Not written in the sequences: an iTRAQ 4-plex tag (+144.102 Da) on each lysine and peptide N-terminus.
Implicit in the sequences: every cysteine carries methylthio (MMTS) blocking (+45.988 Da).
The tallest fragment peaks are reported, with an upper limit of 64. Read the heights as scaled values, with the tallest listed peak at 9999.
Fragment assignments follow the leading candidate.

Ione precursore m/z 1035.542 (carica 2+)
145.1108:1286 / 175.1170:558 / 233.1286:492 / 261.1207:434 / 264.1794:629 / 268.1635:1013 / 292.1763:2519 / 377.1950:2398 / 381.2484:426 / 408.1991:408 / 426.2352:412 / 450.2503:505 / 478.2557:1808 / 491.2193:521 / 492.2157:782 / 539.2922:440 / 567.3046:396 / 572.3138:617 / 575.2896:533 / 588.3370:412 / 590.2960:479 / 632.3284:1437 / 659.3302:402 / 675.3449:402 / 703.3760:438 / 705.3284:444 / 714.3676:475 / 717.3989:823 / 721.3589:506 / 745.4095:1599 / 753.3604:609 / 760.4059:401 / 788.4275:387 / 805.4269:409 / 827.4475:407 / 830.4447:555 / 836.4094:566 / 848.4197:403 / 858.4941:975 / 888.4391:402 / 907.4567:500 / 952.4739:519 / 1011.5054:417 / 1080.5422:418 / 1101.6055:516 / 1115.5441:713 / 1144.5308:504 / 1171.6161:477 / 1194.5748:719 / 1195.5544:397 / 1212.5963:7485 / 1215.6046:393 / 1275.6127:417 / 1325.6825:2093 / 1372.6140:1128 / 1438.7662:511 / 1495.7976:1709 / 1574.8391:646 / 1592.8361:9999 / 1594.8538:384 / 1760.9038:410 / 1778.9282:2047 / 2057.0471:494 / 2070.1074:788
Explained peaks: 175.1170 [y1 +R], 377.1950 [y3 +AM], 492.2157 [y4 +D], 805.4269 [y7 +TVL], 952.4739 [y8 +F], 1115.5441 [y9 +Y], 1212.5963 [y10 +P], 1325.6825 [y11 +L], 1438.7662 [y12 +L], 1495.7976 [y13 +G], 1592.8361 [y14 +P], 1778.9282 [y15 +W], 292.1763 [b1 +F], 478.2557 [b2 +W], 632.3284 [b4 +PG], 745.4095 [b5 +L], 858.4941 [b6 +L], 1194.5748 [y10-H2O], 1195.5544 [y10-NH3], 1574.8391 [y14-H2O], 1760.9038 [y15-H2O], 264.1794 [a1], 450.2503 [a2], 233.1286 [internal PY-CO], 261.1207 [internal PY], 268.1635 [internal PGL], 381.2484 [internal PGLL]
Proposed sequence: FWPGLLPYFTVLDAMR (0.99)
Modifications: only the fixed ones
Calculated monoisotopic mass: 2069.0930 Da
Bond coverage: 12 of 15
Source protein: Octanoyltransferase (lipB, A0A2W1KE34)
Taxon: Acidithiobacillus ferrooxidans

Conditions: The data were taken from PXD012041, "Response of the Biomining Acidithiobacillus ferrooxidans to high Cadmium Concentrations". The sample originates from Acidithiobacillus ferrooxidans ATCC 53993. Recorded for this sample: strain: ATCC 53993; material: cells; itraq mix: control (114), adapted to 100 mM CdSO4 (115), 60 min shock in 75 mM CdSO4 (116). Protease for the digest: trypsin. Instrument of acquisition: TripleTOF 5600.